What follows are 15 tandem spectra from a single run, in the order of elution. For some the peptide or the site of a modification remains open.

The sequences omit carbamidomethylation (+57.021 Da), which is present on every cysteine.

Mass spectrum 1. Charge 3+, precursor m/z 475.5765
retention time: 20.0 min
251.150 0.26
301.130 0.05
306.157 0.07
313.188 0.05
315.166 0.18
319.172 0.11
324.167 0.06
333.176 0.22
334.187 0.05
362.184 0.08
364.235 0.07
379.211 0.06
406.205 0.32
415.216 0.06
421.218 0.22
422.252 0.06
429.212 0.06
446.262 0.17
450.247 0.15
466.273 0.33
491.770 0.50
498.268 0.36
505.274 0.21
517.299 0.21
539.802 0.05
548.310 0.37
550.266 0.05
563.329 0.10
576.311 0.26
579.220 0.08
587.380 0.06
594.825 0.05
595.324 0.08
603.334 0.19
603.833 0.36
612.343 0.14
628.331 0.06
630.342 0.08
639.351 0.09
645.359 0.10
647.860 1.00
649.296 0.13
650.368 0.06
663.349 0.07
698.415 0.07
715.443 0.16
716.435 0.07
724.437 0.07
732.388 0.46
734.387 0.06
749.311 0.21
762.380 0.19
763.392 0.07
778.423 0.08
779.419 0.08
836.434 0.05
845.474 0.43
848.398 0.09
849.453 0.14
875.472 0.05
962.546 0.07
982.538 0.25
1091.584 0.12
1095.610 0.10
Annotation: 306.157: y3-H2O, 324.167: y3, 421.218: y4, 429.212: b4, 550.266: y5, 649.296: b6, 663.349: y6, 734.387: a7, 762.380: b7, 875.472: b8
Sequence: KDGQYGLIEPHAP [probable]
Molecular formula: C64H97N17O20
Theoretical neutral mass: 1423.7096 Da
Matched intensity: 10%

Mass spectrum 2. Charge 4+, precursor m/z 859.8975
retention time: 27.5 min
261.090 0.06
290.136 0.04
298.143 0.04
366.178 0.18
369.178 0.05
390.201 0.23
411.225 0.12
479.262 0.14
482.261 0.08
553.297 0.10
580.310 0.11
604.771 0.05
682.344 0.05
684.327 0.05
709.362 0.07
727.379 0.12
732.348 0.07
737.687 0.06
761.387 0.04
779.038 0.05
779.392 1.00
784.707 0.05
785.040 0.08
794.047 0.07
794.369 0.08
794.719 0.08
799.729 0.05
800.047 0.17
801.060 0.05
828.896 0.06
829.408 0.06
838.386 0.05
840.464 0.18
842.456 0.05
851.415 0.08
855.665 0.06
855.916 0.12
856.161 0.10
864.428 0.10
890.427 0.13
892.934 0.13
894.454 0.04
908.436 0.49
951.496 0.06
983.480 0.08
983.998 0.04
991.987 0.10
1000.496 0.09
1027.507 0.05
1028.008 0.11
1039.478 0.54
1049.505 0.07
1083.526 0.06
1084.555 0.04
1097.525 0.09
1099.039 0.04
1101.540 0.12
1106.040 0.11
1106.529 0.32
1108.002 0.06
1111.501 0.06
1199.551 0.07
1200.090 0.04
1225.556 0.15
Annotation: 261.090: internal ME, 298.143: internal PEA, 366.178: b3, 369.178: internal PEAA, 390.201: y7^2, 411.225: y3, 479.262: b4, 482.261: y4, 553.297: y5, 580.310: b5, 604.771: y10-NH3^2, 682.344: y6, 709.362: b6-H2O, 727.379: b6, 761.387: y7-H2O, 779.392: y7, 800.047: b21^3, 840.464: b7, 855.916: b15-NH3^2, 864.428: b15^2, 890.427: y8-H2O, 892.934: b16^2, 908.436: y8, 983.480: b18-NH3^2, 991.987: b18^2, 1000.496: b8, 1039.478: y9, 1049.505: b19^2, 1083.526: b9-H2O, 1097.525: b20-H2O^2, 1101.540: b9, 1106.529: b20^2, 1111.501: y20-NH3^2, 1199.551: b21^2, 1225.556: y10
Sequence: VEHLTFICTPNKTDAGPTN(+0.98)NWMEPEAAYTK [likely]; else VEHLTFICTPNKTDAGPTNN(+0.98)WMEPEAAYTK [unlikely]
Same sequence; the site is what is uncertain.

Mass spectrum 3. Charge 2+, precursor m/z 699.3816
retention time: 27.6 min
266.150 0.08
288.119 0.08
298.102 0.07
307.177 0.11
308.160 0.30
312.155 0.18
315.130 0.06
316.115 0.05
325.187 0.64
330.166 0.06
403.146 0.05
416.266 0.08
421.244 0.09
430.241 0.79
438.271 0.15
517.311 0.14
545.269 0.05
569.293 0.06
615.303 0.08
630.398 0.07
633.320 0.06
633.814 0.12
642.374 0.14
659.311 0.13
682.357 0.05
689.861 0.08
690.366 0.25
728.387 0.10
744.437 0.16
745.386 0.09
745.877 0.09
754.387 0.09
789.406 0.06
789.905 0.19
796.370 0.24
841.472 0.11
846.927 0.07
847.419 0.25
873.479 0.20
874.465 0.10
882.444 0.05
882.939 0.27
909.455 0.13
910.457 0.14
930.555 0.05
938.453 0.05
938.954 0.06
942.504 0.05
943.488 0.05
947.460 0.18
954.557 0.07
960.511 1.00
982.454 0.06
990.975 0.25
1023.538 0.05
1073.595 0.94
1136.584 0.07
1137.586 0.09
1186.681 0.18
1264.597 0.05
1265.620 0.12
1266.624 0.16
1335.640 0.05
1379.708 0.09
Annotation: 421.244: y7^2, 615.303: y5, 728.387: y6, 841.472: y7, 954.557: y8
Sequence: VDASALLLTHMAR [likely]

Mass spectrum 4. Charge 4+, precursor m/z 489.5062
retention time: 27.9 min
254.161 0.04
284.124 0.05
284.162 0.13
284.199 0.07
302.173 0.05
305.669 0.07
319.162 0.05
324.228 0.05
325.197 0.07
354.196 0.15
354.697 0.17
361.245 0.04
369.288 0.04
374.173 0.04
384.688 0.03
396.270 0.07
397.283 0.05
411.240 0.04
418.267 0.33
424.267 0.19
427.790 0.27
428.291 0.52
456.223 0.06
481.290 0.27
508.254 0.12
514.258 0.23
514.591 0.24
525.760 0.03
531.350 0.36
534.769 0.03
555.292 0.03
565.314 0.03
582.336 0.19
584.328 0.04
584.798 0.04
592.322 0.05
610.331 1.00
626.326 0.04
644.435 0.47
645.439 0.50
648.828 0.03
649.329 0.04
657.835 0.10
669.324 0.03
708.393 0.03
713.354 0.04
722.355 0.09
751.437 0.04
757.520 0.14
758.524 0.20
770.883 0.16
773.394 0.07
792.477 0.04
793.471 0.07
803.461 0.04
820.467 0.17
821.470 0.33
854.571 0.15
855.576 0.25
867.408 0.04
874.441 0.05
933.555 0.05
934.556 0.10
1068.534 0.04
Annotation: 284.162: b3-H2O, 302.173: b3, 319.162: y3, 456.223: y4, 514.258: y14^3, 514.591: y14^3 M+1, 525.760: y10-H2O^2, 534.769: y10^2, 555.292: y5, 626.326: y6, 648.828: y12-H2O^2, 649.329: y12-NH3^2, 657.835: y12^2, 713.354: y13-H2O^2, 722.355: y13^2, 770.883: y14^2, 773.394: y7, 874.441: y8, 1068.534: y10
Sequence: STILPEFVGHTFAVHN(+0.98)GK [probable]
Molecular formula: C90H135N23O26
Theoretical neutral mass: 1953.9949 Da
Matched intensity: 18%

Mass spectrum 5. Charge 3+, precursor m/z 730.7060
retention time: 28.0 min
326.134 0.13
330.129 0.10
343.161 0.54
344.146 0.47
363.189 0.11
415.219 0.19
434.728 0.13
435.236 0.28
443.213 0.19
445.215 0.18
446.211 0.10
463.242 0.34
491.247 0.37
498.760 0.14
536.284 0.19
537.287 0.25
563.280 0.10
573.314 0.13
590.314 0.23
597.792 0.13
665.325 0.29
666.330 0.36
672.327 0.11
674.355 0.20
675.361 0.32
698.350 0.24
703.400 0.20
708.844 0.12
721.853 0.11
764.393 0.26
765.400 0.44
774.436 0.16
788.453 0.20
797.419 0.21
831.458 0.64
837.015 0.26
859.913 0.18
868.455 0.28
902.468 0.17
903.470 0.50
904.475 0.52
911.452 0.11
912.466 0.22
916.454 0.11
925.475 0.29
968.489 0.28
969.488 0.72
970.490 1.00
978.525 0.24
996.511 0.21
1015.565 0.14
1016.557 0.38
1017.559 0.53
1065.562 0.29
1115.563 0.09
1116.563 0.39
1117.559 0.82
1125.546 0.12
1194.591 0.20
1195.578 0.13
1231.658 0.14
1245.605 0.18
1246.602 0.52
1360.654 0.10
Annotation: 326.134: internal EVD-H2O, 343.161: internal DVAG, 344.146: internal EVD, 363.189: y3, 434.728: b8^2, 443.213: internal EVDV, 463.242: b9^2, 491.247: y5, 498.760: b10^2, 563.280: b11^2, 590.314: y6, 698.350: b6, 703.400: y7, 708.844: b14^2, 774.436: y8, 797.419: b7, 831.458: y9, 868.455: b8, 925.475: b9, 978.525: y10, 996.511: b10, 1065.562: y11, 1125.546: b11, 1194.591: y12
Sequence: RPTEVDVAGAESFGALVGASEK [confident]
Molecular formula: C94H152N26O34
Theoretical neutral mass: 2189.0964 Da
Matched intensity: 34%

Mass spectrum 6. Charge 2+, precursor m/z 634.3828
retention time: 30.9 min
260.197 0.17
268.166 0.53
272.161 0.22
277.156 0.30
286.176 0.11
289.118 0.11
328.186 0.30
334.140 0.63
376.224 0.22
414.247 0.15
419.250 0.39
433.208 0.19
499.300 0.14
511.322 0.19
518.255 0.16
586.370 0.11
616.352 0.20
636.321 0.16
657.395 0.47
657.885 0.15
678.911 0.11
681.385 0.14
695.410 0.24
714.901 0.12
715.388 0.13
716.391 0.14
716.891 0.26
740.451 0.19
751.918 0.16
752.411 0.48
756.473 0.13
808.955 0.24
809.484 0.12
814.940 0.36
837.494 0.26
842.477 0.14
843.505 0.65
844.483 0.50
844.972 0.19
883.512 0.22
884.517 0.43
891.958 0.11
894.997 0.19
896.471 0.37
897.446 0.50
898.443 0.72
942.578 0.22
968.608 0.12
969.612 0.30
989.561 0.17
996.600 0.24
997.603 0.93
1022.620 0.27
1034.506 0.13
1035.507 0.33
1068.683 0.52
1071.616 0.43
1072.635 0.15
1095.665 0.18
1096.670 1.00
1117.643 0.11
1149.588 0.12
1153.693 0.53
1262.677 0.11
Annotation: 272.161: y3, 616.352: b5, 695.410: b6-H2O, 752.411: b7-H2O, 883.512: b8, 968.608: a9, 996.600: b9, 1095.665: b10
Sequence: VFNVRPGLIVGP [possible]

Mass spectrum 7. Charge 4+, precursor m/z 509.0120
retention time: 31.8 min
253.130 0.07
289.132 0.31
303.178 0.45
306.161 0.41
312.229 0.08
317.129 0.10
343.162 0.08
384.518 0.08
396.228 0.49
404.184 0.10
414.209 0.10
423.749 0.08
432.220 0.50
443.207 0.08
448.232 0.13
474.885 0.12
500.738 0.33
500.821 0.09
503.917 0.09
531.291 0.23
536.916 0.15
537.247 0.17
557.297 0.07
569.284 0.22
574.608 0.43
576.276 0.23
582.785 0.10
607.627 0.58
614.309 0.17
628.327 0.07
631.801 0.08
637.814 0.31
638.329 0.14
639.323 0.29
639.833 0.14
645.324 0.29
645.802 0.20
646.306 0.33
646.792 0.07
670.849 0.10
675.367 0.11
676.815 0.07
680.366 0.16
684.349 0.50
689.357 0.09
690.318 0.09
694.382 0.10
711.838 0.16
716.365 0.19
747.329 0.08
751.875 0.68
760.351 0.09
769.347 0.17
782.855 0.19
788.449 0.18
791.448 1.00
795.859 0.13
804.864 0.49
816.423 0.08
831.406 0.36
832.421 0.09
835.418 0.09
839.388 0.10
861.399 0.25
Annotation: 303.178: y3, 312.229: b3, 414.209: y4-H2O, 432.220: y4, 531.291: y5, 557.297: y11^2, 711.838: y14^2, 769.347: y15^2, 795.859: y16-H2O^2, 804.864: y16^2, 816.423: y8, 861.399: y17^2
Sequence: VLVLADAAEPVTGIDVEGAR with a calcium ion in place of two protons (+37.947 Da); the site is not settled [probable]

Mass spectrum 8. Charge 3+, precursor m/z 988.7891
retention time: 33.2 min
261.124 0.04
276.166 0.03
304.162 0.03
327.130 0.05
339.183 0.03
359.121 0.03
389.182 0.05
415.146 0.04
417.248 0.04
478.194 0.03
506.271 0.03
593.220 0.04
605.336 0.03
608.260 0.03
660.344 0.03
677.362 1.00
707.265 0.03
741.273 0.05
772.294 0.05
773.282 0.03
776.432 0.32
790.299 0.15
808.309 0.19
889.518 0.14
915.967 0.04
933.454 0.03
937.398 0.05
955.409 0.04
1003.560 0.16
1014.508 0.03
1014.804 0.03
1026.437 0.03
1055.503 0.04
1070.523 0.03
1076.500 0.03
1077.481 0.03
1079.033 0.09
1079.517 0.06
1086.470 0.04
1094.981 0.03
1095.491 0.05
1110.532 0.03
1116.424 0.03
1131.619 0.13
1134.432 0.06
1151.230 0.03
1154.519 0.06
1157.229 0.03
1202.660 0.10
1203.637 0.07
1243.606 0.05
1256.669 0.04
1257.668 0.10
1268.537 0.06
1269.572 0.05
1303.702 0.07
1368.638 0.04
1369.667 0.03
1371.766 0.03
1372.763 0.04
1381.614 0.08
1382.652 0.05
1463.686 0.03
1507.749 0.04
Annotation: 261.124: internal PY, 304.162: y2, 327.130: internal PND, 339.183: y5^2, 359.121: internal QDD, 415.146: internal DPSD, 417.248: y3, 478.194: b4, 593.220: b5, 660.344: y5-NH3, 677.362: y5, 707.265: b7, 776.432: y6, 790.299: b8-H2O, 808.309: b8, 889.518: y7, 915.967: y16^2, 1003.560: y8, 1070.523: y19-NH3^2, 1079.033: y19^2, 1116.424: b11-H2O, 1131.619: y9, 1134.432: b11, 1202.660: y10, 1303.702: y11
Sequence: SFQDDGGTPNDPSDDLTAQNLVPYLER [confident]
Molecular formula: C126H190N34O49
Theoretical neutral mass: 2963.3421 Da
Matched intensity: 64%

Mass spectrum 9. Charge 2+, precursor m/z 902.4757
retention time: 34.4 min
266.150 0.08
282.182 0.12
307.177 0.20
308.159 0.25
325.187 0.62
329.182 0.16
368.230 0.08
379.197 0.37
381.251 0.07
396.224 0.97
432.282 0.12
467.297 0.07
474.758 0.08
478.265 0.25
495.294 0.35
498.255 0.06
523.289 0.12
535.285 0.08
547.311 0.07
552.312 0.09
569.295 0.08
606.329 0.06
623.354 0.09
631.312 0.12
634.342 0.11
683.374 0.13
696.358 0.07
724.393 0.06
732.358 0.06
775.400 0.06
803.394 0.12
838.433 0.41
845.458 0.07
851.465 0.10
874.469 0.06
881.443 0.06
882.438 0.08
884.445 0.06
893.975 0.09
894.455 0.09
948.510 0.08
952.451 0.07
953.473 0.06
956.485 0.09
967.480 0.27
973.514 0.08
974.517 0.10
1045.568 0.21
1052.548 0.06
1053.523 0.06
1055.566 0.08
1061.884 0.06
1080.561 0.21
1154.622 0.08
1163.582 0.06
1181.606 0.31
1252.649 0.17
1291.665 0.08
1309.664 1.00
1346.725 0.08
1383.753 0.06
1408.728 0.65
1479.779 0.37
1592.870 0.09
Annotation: nothing assigned
Sequence: unknown

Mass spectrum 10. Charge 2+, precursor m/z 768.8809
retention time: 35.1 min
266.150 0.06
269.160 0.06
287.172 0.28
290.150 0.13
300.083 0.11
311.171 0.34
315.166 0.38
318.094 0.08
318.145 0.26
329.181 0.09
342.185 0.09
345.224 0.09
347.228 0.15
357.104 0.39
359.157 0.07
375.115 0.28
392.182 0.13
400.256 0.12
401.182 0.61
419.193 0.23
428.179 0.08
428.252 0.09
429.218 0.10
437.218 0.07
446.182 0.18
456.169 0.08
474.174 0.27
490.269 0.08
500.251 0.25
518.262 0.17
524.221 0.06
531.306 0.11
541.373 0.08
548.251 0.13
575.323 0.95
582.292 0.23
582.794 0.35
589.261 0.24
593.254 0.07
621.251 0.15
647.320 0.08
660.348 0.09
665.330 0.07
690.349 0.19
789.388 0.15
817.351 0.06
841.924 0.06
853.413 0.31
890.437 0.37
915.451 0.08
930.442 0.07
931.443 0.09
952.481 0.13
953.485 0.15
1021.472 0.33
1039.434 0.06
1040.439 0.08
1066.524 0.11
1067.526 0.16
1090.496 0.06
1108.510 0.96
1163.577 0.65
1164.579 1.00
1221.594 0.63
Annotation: 287.172: a4, 315.166: b4, 345.224: y3, 400.256: a5, 428.252: b5, 531.306: y4, 660.348: y5, 789.388: y6, 890.437: y7, 1021.472: y8, 1090.496: y9-H2O, 1108.510: y9, 1221.594: y10
Sequence: GSAVLSMTEEWLGR picked at isotope +1 [confident]
Molecular formula: C66H106N18O22S
Theoretical neutral mass: 1534.7450 Da
Matched intensity: 27%

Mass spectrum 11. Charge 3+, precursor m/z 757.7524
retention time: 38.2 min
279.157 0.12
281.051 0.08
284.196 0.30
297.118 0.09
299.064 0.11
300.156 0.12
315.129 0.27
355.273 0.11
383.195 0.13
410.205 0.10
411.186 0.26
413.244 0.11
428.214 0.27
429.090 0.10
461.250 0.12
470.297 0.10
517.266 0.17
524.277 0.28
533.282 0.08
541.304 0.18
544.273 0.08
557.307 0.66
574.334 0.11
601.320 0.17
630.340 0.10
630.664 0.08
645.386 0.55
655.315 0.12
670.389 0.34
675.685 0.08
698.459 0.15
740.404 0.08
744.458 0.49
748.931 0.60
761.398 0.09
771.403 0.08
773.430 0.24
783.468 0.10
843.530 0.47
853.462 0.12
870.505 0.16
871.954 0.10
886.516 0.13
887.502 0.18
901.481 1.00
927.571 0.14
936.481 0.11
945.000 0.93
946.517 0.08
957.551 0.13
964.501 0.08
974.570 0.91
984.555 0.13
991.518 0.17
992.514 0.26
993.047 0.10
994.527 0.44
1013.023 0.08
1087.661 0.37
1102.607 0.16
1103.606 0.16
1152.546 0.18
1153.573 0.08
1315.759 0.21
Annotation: 279.157: y5-NH3^2, 284.196: b3, 461.250: y4, 470.297: b5, 557.307: y5-NH3, 574.334: y5, 773.430: y7, 886.516: y8, 901.481: y17^2, 936.481: y18-NH3^2, 945.000: y18^2, 957.551: y9, 994.527: y19^2
Sequence: LGIVSPGQVQEALALQALTGQR plus a sodium ion in place of a proton (+21.982 Da), site not determined [possible]

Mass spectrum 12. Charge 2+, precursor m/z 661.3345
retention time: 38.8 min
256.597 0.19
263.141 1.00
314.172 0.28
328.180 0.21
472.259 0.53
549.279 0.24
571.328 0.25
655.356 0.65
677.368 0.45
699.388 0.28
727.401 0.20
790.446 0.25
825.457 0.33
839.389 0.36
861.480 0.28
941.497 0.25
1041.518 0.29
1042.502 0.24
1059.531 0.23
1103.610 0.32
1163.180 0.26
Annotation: 263.141: y2, 472.259: b4, 571.328: b5, 699.388: b6, 1041.518: b9-H2O, 1042.502: b9-NH3, 1059.531: b9
Sequence: VMIQVQSSWFP [probable]
Molecular formula: C62H92N14O16S
Theoretical neutral mass: 1320.6536 Da
Matched intensity: 40%

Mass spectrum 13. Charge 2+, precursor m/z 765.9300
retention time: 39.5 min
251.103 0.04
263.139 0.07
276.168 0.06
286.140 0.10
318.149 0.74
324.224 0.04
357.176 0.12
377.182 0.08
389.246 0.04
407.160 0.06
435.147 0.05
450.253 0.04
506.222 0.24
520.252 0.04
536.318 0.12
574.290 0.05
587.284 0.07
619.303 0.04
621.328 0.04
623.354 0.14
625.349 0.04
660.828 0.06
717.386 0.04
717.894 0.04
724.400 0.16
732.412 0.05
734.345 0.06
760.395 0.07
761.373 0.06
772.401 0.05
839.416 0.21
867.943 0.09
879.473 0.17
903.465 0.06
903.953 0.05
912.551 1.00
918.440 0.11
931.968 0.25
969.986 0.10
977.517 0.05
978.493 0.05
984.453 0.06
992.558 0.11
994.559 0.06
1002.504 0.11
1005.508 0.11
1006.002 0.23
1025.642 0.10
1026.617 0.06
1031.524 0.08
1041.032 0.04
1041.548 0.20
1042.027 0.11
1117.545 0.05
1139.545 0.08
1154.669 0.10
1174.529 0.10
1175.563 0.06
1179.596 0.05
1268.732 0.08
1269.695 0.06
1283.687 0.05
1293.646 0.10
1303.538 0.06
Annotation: 263.139: b2, 357.176: internal NEI, 377.182: b3, 506.222: b4, 619.303: b5, 912.551: y8, 1025.642: y9, 1154.669: y10, 1268.732: y11
Sequence: VYNEIPTLAELLR [likely]

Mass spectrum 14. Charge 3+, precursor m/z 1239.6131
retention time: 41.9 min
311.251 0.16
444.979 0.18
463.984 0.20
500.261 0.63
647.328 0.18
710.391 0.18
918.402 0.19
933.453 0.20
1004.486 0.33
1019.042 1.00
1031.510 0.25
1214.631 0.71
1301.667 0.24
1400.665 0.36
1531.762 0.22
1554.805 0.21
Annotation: 500.261: y4, 647.328: y5, 933.453: y8, 1004.486: y9, 1031.510: b9, 1214.631: y11, 1301.667: y12, 1531.762: y14
Sequence: EVAEFIDNLGITVYEGYGLTETSPIATANFPNNR picked at isotope +1 [probable]
Molecular formula: C166H251N41O56
Theoretical neutral mass: 3714.8053 Da
Matched intensity: 53%

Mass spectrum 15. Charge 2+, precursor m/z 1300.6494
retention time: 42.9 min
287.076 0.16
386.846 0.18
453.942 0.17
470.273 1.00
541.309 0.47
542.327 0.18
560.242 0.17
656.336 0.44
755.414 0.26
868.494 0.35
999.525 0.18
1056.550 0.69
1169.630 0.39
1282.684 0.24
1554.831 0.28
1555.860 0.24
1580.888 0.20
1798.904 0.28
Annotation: 470.273: y4, 541.309: y5, 560.242: b5, 656.336: y6, 755.414: y7, 868.494: y8, 999.525: y9, 1056.550: y10, 1169.630: y11, 1554.831: y15, 1798.904: y17
Sequence: EGMLELQDEGSQLLGMLVDAPPTR picked at isotope +1 [probable]
Molecular formula: C110H183N29O39S2
Theoretical neutral mass: 2598.2669 Da
Matched intensity: 77%

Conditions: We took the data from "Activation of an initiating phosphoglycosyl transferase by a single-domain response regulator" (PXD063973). The sample comes from Myxococcus xanthus DK 1622. Cells grown exponentially in 1% CTT broth; whole-cell SLS lysis, trypsin digest and DIA, or biotin labelling, streptavidin pull-down and on-bead digest with DDA; nanoLC C18, Orbitrap Exploris 480, HCD. Conditions of this sample: strain: DK1622 background; material: cells. Protease: trypsin. Instrument: Orbitrap Exploris 480 (fragmentation by HCD).